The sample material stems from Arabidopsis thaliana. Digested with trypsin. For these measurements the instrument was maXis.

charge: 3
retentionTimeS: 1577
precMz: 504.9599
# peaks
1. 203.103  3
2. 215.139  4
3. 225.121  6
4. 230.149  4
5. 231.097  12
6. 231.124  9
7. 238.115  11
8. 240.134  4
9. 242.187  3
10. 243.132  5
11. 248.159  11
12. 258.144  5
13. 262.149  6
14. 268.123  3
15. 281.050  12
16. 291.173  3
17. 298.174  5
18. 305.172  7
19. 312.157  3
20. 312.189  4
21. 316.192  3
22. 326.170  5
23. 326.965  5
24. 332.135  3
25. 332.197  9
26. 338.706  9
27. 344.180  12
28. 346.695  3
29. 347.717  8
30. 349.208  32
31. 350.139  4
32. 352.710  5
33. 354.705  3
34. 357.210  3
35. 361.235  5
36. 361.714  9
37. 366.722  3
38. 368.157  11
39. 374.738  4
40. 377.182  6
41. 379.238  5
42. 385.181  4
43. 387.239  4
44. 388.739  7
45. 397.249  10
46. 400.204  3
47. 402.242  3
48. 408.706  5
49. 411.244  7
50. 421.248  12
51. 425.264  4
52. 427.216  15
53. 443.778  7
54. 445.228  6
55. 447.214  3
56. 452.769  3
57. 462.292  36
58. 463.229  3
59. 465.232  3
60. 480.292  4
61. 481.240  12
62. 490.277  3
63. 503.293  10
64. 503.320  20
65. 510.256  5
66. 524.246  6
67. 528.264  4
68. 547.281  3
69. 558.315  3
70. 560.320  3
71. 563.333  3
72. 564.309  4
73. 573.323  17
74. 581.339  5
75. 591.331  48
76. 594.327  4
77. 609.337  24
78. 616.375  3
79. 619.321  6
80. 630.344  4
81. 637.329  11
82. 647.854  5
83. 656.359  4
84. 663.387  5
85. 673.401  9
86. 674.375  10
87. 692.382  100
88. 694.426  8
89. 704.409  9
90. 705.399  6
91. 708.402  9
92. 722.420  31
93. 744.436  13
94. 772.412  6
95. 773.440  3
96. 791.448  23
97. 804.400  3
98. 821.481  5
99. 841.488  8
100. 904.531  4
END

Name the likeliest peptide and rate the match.
1. LKHTELVTELTTK, high

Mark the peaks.
248.16 = y2+; 349.21 = y3+; 462.29 = y4+; 591.33 = y5+; 692.38 = y6+; 346.70 = y6++; 791.45 = y7+; 904.53 = y8+; 452.77 = y8++; 242.19 = b2+; 379.24 = b3+; 480.29 = b4+; 609.34 = b5+; 305.17 = b5++; 722.42 = b6+; 361.71 = b6++; 821.48 = b7+; 411.24 = b7++; 230.15 = y2-H2O+; 573.32 = y5-H2O+; 674.38 = y6-H2O+; 773.44 = y7-H2O+; 361.24 = b3-H2O+; 704.41 = b6-H2O+; 705.40 = b6-NH3+; 352.71 = b6-H2O++; 402.24 = b7-H2O++; 581.34 = a5+; 694.43 = a6+; 203.10 = internal TT; 215.14 = internal LT; 225.12 = internal EL-H2O; 231.10 = internal TE; 243.13 = internal EL; 326.17 = internal TEL-H2O; 344.18 = internal TEL; 368.16 = internal HTE; 445.23 = internal TELT; 481.24 = internal HTEL

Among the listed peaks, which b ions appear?
b2, b3, b4, b5, b6 and b7.

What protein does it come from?
Serrate RNA effector molecule (SE, Q9ZVD0), residues 521 to 533 (other genes whose proteins hold it: 1).